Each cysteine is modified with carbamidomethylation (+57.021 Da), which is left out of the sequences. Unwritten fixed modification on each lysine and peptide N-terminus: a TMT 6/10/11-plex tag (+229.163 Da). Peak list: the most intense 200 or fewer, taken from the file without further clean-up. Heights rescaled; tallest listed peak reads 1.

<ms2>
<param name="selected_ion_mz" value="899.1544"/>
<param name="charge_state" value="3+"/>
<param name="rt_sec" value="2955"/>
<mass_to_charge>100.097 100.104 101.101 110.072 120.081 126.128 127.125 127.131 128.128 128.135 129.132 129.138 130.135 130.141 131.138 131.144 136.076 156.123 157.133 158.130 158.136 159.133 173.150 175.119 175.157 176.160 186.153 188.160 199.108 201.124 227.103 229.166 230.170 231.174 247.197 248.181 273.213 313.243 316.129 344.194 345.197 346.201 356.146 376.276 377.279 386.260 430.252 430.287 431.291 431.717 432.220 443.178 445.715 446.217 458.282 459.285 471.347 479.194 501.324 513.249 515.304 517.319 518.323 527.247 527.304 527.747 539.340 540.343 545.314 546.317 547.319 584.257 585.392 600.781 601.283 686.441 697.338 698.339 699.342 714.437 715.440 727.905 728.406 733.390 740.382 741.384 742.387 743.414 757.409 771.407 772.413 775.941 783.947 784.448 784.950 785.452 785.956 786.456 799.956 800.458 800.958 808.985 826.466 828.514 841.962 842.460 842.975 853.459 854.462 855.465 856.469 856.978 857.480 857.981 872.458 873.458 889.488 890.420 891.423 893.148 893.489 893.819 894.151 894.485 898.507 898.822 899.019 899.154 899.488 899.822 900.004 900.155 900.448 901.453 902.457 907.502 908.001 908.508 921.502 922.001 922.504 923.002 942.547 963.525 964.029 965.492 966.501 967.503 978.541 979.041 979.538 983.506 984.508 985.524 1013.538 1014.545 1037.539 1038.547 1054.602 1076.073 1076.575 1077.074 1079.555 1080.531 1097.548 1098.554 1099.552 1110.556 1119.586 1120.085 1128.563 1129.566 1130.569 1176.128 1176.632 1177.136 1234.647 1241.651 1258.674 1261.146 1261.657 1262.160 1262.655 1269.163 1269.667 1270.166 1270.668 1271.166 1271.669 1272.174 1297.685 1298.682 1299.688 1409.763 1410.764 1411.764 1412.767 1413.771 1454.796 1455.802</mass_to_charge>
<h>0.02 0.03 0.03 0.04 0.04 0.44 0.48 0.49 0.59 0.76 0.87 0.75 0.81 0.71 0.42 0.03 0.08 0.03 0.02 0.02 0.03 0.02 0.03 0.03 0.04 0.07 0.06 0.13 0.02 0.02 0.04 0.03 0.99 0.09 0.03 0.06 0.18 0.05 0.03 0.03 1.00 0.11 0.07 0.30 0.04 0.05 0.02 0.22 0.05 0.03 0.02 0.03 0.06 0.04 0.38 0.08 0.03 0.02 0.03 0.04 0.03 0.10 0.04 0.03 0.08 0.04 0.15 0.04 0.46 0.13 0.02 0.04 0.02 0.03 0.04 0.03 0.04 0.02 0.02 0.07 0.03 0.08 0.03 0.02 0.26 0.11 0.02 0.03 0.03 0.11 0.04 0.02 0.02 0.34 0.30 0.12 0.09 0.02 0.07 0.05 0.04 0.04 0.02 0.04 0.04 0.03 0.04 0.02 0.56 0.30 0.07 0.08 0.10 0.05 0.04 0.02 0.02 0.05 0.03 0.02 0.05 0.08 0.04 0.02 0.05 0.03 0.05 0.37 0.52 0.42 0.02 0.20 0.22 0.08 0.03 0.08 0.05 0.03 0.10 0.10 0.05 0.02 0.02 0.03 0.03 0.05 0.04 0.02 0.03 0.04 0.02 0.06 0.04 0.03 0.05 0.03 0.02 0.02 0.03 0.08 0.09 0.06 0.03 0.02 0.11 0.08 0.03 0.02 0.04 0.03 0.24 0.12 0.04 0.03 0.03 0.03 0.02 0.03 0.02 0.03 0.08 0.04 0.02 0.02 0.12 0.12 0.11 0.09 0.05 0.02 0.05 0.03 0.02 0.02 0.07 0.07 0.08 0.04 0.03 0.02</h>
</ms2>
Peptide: DISPEEIDLKNEPW(diox)YK, strong
Formula: C114[13C]12H194N23[15N]3O38; Bonds covered: 13 of 15; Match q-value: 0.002; Source protein: Sorbin and SH3 domain-containing protein 1 (Sorbs1, Q62417); Protein positions: 343-358; Species: Mus musculus; Measured neutral mass: 2694.441 Da; Order not shown by the fragments: P4-E5, E6-I7
Assignments: 376.28 is y1, 539.34 is y2, 757.41 is y3, 854.46 is y4, 983.51 is y5, 1097.55 is y6, 1454.80 is y7, 727.91 is y7^2, 784.45 is y8^2, 841.96 is y9^2, 1076.07 is y13^2, 1119.59 is y14^2, 1176.13 is y15^2, 345.20 is b1, 458.28 is b2, 545.31 is b3, 771.41 is b5, 1013.54 is b7, 1128.56 is b8, 1241.65 is b9, 799.96 is b10^2, 921.50 is b12^2, 740.38 is y3-17, 965.49 is y5-18, 775.94 is y8-17^2, 527.30 is b3-18, 1110.56 is b8-18, 430.29 is a2, 517.32 is a3, 743.41 is a5, 893.15 is parent-18^3, 899.15 is parent^3, 199.11 is int. PE-28, 201.12 is int. IS, 227.10 is int. PE, 316.13 is int. PW(diox), 356.15 is int. PEE, 443.18 is int. SPEE, 471.35 is int. LK, 479.19 is int. PW(diox)Y, 584.26 is int. PEEID, 585.39 is int. LKN, 697.34 is int. PEEIDL, 714.44 is int. LKNE, 136.08 is immonium Y, 230.17 is cleaved tag, 126.13 is reporter ion, 127.13 is reporter ion, 127.13 is reporter ion, 128.13 is reporter ion, 128.14 is reporter ion, 129.13 is reporter ion, 129.14 is reporter ion, 130.14 is reporter ion, 130.14 is reporter ion, 131.14 is reporter ion, 131.14 is reporter ion, 231.17 is cleaved tag iso1, 346.20 is b1 iso1, 377.28 is y1 iso1, 431.29 is a2 iso1, 459.29 is b2 iso1, 518.32 is a3 iso1, 540.34 is y2 iso1, 546.32 is b3 iso1, 547.32 is b3 iso2, 698.34 is int. PEEIDL iso1, 699.34 is int. PEEIDL iso2, 715.44 is int. LKNE iso1, 728.41 is y7^2 iso1, 741.38 is y3-17 iso1, 742.39 is y3-17 iso2, 772.41 is b5 iso1, 784.95 is y8^2 iso1, 785.45 is y8^2 iso2, 785.96 is y8^2 iso3, 800.46 is b10^2 iso1, 800.96 is b10^2 iso2, 842.46 is y9^2 iso1, 855.47 is y4 iso1, 856.47 is y4 iso2, 893.49 is parent-18^3 iso1, 893.82 is parent-18^3 iso2, 894.15 is parent-18^3 iso3, 899.49 is parent^3 iso1, 899.82 is parent^3 iso2, 900.16 is parent^3 iso3, 922.00 is b12^2 iso1, 922.50 is b12^2 iso2, 923.00 is b12^2 iso3, 966.50 is y5-18 iso1, 967.50 is y5-18 iso2, 984.51 is y5 iso1, 1014.55 is b7 iso1, 1076.58 is y13^2 iso1, 1077.07 is y13^2 iso2, 1098.55 is y6 iso1, 1099.55 is y6 iso2, 1120.09 is y14^2 iso1, 1129.57 is b8 iso1, 1130.57 is b8 iso2, 1176.63 is y15^2 iso1, 1177.14 is y15^2 iso2, 1455.80 is y7 iso1

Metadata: Material from Mus musculus was analysed. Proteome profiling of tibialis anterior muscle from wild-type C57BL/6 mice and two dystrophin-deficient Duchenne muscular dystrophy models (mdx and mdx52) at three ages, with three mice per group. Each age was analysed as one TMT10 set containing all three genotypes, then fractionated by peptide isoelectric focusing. Recorded for this sample: strain: C57BL/6 background; material: tibialis anterior muscle; health: mixed: healthy and Duchenne muscular dystrophy models; multiplexed genotypes: wild type, mdx, mdx52 (3 mice each); fraction: IEF fraction 29. Proteolysis was carried out with trypsin. MS instrument: Q Exactive | fragmentation: HCD.